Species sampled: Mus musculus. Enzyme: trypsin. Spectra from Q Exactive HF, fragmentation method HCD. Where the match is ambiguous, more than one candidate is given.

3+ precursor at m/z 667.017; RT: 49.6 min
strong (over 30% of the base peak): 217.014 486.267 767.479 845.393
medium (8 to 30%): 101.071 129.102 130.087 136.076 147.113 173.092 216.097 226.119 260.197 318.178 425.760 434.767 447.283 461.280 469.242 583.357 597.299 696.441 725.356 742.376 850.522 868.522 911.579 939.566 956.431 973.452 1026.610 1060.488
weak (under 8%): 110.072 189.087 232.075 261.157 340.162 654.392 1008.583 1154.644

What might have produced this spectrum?
LERALLATASQCQQPAGNK
Conf.: secure, 99%

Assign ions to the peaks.
101.071  imm(Q)
129.102  y1-18
130.087  y1-17
147.113  y1
173.092  internal AT
216.097  internal SQ
226.119  internal QP
232.075  internal QC
261.157  y2
318.178  y3
340.162  internal PAGN
425.760  b8-18^2
434.767  b8^2
461.280  b9-18^2
469.242  y5-17
486.267  y5
583.357  b5
597.299  y6-17
696.441  b6
725.356  y7-17
767.479  b7
845.393  y8
850.522  b8-18
868.522  b8
939.566  b9
956.431  y9-17
973.452  y9
1008.583  b10-18
1060.488  y10
1154.644  b11